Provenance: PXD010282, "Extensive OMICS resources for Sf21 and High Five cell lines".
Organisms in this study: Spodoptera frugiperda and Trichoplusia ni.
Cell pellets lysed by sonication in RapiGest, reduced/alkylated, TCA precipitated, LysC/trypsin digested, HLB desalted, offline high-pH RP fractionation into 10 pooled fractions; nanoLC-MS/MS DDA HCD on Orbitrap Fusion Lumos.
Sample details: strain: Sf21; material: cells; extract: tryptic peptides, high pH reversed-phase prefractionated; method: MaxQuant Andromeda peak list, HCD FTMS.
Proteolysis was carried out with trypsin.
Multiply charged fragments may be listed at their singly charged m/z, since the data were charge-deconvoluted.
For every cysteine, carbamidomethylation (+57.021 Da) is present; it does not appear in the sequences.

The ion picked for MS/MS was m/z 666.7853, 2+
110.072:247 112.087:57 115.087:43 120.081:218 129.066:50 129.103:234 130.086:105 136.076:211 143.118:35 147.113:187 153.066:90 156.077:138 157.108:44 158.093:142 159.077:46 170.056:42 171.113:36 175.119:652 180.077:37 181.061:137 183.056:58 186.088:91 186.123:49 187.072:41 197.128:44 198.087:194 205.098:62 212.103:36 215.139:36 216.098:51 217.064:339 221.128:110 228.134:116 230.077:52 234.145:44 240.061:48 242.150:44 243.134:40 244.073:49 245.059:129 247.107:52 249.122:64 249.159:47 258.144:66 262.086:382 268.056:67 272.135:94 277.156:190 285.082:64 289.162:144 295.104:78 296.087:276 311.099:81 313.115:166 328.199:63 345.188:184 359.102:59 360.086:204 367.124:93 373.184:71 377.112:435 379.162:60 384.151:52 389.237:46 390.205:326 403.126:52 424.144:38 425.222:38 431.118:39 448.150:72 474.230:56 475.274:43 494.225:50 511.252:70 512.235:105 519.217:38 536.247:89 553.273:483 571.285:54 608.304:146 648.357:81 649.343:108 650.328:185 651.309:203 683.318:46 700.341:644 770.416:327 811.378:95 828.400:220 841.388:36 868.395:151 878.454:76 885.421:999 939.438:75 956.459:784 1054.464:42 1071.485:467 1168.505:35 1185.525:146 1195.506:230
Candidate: M(+15.99)NDAGQFYTNR (prob. 99%)
Elemental formula: C55H81N17O20S
Precursor mass error: -0.3 ppm
Matched intensity: 60%
Cleavages seen: 10 of 10
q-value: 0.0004
Observed mass: 1331.556 Da
Peak labels: {"Imm-R-17": 112.087, "Imm-F": 120.081, "internal-AG": 129.066, "Imm-Y": 136.076, "y1-18": 157.108, "y1-17": 158.093, "internal-DA-28": 159.077, "y1": 175.119, "internal-GQ": 186.088, "internal-DA": 187.072, "b2-64": 198.087, "internal-TN": 216.098, "internal-ND": 230.077, "b2-18": 244.073, "b2-17": 245.059, "b2": 262.086, "y2-17": 272.135, "y2": 289.162, "b3-64": 313.115, "b3-18": 359.102, "b3-17": 360.086, "y3-17": 373.184, "b3": 377.112, "internal-YTN": 379.162, "b4-64": 384.151, "y3": 390.205, "b4-17": 431.118, "b4": 448.150, "y9^2+": 536.247, "y4": 553.273, "y5-17": 683.318, "y5": 700.341, "y6-17": 811.378, "y6": 828.400, "y7-17": 868.395, "y7": 885.421, "y8-17": 939.438, "y8": 956.459, "y9-17": 1054.464, "y9": 1071.485, "y10-17": 1168.505, "y10": 1185.525}